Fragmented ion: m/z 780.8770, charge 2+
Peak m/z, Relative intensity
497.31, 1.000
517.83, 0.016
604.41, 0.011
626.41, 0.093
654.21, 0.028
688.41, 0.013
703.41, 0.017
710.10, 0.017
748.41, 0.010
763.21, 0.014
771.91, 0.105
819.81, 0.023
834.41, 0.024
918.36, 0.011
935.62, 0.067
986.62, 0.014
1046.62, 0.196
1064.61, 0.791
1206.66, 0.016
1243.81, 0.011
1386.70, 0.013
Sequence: AALVYGQMTEPPGAR
Reliability: near certain
Close rivals: -
PTMs: none | Elemental formula: C68H109N19O21S | Monoisotopic mass: 1559.7766 Da | Order taken from the database: A1-Q7, P11-A14
Fragment annotation: 497.31 [y5+], 1064.61 [b10+], 1046.62 [b10-H2O+], 771.91 [precursor-H2O++], 626.41 [y6+], 935.62 [b9+], 834.41 [b8+], 703.41 [b7+], 1386.70 [b14+]

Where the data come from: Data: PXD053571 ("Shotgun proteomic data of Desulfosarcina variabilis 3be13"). The analysed material came from Desulfosarcina variabilis str. Montpellier. Cleaved with trypsin. Recorded on Bruker Daltonics amaZon series. The fragment scans are low resolution (about ±0.5 m/z).